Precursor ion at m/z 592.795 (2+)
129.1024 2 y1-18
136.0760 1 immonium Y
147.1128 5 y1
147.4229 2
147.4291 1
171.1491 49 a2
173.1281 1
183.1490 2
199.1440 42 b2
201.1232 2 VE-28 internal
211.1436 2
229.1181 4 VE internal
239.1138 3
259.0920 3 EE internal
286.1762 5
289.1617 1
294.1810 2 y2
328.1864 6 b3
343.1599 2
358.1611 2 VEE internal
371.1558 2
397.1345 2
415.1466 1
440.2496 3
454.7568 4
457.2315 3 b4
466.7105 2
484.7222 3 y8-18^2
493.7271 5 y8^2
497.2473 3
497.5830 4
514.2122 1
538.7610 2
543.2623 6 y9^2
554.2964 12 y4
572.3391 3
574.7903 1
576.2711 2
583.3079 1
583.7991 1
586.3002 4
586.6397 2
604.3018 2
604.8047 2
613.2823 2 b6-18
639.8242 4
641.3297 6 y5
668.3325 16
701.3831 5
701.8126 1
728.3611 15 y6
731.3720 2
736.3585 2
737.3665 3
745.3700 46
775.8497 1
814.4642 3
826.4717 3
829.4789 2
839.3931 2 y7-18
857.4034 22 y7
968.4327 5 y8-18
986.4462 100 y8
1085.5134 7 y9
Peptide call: VVEESSPYFK
Certainty: almost certain
Close rivals: none
Explained intensity: 67%; Backbone bonds with an ion: 8 of 9; Order taken from the database: P7-Y8

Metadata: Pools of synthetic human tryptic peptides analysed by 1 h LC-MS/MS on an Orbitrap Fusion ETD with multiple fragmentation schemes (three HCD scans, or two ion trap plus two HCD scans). Sample details: run type: standard. Method used for fragmentation: HCD. Source: synthetic peptides.